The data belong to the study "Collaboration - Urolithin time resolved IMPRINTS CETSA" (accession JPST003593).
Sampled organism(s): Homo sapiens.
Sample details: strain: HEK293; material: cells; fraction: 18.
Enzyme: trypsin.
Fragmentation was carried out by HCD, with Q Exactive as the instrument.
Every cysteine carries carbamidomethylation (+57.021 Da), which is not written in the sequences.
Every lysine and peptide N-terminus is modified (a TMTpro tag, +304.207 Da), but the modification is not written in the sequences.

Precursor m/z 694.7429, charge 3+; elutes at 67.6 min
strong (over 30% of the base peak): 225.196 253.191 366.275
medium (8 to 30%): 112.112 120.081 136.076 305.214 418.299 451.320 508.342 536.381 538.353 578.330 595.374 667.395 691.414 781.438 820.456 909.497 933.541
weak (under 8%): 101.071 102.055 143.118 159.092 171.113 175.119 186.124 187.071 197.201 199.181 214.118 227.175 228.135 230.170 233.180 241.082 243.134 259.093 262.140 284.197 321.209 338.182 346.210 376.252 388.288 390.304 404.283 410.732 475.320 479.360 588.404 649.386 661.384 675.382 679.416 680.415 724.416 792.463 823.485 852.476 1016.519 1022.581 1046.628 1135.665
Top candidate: LCLELLNVGVESK
Probability correct: 0.99
Not ruled out: none close
Modified residues: only the fixed ones
Chemical formula: C80[13C]14H162N18[15N]4O27S
Monoisotopic mass: 2081.2052 Da
Intensity explained: 23%
Backbone bonds with an ion: 10 of 12
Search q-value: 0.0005
Source protein: Eukaryotic translation initiation factor 4 gamma 2 (EIF4G2, P78344)
Residues: 96-108
Species: Homo sapiens
Observed mass: 2081.207 Da
Identified fragments: 102.055 -> Imm-E | 305.214 -> tag ion | 390.304 -> a1 | 418.299 -> b1 | 451.320 -> y1 | 538.353 -> y2 | 578.330 -> b2 | 649.386 -> y3-H2O | 667.395 -> y3 | 691.414 -> b3 | 792.463 -> a4 | 820.456 -> b4 | 823.485 -> y5 | 933.541 -> b5 | 1046.628 -> b6